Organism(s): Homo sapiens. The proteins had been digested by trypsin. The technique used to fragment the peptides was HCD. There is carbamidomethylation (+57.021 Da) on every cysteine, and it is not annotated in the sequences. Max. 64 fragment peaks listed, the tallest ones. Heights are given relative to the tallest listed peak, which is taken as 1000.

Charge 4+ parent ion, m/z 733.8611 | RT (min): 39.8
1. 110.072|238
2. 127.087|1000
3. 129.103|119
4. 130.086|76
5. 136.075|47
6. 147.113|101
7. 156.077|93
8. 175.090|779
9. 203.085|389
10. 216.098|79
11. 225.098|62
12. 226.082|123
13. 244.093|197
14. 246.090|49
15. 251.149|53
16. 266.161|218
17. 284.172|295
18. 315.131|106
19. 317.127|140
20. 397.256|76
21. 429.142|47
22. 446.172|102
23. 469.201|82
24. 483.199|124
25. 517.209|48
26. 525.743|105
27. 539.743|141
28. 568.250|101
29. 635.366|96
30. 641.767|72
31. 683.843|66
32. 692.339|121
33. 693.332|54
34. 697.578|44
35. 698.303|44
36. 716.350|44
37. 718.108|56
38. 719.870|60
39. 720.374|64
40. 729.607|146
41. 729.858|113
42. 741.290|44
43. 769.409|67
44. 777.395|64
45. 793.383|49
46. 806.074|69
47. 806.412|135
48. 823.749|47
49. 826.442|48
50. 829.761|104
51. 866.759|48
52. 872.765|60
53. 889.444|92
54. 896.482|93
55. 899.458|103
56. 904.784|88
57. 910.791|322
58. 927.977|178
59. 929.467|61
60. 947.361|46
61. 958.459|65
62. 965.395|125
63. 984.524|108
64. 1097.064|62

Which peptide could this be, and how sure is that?
  AMNEASHSHLGM(+15.99)LVFREEIETHLHK	0.99

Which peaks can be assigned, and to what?
y1 at 147.11, y2 at 284.17, y3 at 397.26, y5 at 635.37, y11^2+ at 719.87, y12^2+ at 769.41, y14^2+ at 899.46, y15^2+ at 927.98, y16^2+ at 984.52, y20^3+ at 806.07, y21^3+ at 829.76, y22^3+ at 872.77, y23^3+ at 910.79, b2 at 203.09, b3 at 317.13, b4 at 446.17, b5 at 517.21, b7 at 741.29, b9 at 965.40, b9^2+ at 483.20, b10^2+ at 539.74, b11^2+ at 568.25, b12^2+ at 641.77, b13^2+ at 698.30, y1-H2O at 129.10, y1-NH3 at 130.09, y2-H2O at 266.16, b4-NH3 at 429.14, b9-H2O at 947.36, a2 at 175.09, parent-NH3^4+ at 729.61, internal-NE-CO at 216.10, internal-SH at 225.10, internal-NE-H2O at 226.08, internal-NE at 244.09, internal-MN at 246.09, internal-HL at 251.15, internal-NEA at 315.13, immonium H at 110.07, y11^2+ isotope at 720.37, parent-NH3^4+ isotope at 729.86, y20^3+ isotope at 806.41

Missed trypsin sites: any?
1: after R16.

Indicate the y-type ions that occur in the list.
y1, y2, y3, y5, y11, y12, y14, y15, y16, y20, y21, y22 and y23.

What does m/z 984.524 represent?
The ion at m/z 984.524 is y16^2+, corresponding to the last 16 residues (LGMLVFREEIETHLHK), charge 2+.

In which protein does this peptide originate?
Chondroitin sulfate N-acetylgalactosaminyltransferase 2 (CSGALNACT2, Q8N6G5), residues 507 to 531.